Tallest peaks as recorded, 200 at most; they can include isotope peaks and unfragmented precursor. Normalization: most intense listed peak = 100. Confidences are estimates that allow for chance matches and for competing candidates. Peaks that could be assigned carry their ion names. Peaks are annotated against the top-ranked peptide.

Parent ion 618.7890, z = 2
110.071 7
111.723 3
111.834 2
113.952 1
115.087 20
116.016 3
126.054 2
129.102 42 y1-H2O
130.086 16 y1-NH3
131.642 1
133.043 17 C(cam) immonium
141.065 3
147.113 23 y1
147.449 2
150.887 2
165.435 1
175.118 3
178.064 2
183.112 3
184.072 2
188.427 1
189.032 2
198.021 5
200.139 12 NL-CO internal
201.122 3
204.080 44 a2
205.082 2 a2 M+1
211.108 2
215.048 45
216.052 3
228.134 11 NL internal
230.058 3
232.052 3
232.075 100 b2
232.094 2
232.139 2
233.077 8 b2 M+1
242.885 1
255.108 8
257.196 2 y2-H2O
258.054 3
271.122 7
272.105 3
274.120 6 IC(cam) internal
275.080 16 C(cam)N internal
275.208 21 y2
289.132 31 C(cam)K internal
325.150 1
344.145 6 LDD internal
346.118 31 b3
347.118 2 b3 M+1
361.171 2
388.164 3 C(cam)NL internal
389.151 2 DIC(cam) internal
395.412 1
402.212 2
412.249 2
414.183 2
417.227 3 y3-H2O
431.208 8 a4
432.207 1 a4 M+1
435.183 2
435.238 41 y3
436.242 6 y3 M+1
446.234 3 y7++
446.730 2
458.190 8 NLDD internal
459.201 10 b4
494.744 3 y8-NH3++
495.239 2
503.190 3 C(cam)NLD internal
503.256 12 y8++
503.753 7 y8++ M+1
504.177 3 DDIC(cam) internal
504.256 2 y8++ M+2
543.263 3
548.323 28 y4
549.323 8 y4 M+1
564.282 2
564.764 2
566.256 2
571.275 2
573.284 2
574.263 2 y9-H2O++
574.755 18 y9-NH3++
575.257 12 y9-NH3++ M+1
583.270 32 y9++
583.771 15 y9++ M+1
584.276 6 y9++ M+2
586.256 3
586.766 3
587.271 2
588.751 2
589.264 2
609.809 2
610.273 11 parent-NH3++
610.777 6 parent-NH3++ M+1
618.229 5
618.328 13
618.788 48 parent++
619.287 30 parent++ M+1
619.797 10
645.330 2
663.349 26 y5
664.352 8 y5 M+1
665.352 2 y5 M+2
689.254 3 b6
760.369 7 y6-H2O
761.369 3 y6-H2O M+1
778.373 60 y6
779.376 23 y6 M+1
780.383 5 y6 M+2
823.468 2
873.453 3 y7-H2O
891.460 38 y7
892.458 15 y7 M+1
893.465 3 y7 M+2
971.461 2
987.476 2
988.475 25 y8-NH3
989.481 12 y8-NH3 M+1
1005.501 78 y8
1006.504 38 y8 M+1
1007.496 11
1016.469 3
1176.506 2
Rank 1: AC(cam)NLDDIC(cam)KK [confident]
Modifications: carbamidomethylation on C2 and carbamidomethylation on C8
Chemical formula: C49H85N15O18S2
Mass error: -0.3 ppm
Matched intensity: 81%
Backbone bonds with an ion: 9 of 9
Protein: GDNF family receptor alpha-1 (GFRA1, P56159)
Position in protein: 160-169
Precursor neutral mass: 1235.563 Da
Order not fixed by the main ion series: none

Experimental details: The sample comes from Homo sapiens. The sample: strain: LN308 glioblastoma cell line; material: conditioned medium (secretome); medium: serum-free DMEM; extract: ethanol-precipitated proteins, tryptic digest. The proteins were cleaved with trypsin. The mass spectrometer used was Q Exactive, with HCD as the fragmentation method.